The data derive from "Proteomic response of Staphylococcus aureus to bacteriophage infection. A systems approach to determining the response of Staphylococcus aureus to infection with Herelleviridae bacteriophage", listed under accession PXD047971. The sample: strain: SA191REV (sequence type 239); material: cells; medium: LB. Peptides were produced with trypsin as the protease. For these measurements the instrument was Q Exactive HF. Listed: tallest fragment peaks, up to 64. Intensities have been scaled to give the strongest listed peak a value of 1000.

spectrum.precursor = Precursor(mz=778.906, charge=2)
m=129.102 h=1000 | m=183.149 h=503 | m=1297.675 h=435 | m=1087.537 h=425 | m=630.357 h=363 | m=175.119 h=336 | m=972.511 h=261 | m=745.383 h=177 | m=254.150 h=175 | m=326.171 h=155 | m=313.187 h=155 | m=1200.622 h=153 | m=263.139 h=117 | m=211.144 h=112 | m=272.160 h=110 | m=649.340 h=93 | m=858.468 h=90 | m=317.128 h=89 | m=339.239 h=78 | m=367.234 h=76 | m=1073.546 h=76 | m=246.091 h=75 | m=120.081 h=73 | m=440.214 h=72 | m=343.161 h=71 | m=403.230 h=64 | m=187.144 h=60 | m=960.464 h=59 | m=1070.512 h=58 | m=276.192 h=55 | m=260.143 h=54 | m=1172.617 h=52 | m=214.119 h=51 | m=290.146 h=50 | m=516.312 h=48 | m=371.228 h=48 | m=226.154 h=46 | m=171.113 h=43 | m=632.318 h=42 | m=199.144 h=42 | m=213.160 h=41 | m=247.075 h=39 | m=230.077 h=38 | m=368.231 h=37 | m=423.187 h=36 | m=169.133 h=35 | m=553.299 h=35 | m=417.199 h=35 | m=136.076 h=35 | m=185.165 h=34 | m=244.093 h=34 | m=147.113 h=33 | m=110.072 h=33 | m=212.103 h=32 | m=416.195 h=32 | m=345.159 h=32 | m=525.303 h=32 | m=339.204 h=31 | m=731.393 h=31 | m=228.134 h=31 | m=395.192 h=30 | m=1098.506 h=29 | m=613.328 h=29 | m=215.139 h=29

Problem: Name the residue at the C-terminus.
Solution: R, arginine.

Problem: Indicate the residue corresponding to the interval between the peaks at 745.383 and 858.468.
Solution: The peaks are 113.085 apart, matching leucine or isoleucine (L/I) with residue mass 113.084.

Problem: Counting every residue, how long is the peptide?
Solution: Residues: 13.

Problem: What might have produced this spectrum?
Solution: MKPIDNLDNLLDR (prob. 0.99)

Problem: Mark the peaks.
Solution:
175.119: y1
260.143: b2
290.146: y2
326.171: int. PID
339.239: int. KPI
343.161: int. IDN
403.230: y3
440.214: int. PIDN
516.312: y4
553.299: int. PIDNL
613.328: y5-NH3
630.357: y5
649.340: y11²⁺
745.383: y6
858.468: y7
972.511: y8
1070.512: y9-NH3
1087.537: y9
1200.622: y10
1297.675: y11

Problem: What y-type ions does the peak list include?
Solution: y1, y2, y3, y4, y5, y6, y7, y8, y9, y10 and y11.

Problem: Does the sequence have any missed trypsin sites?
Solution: Zero.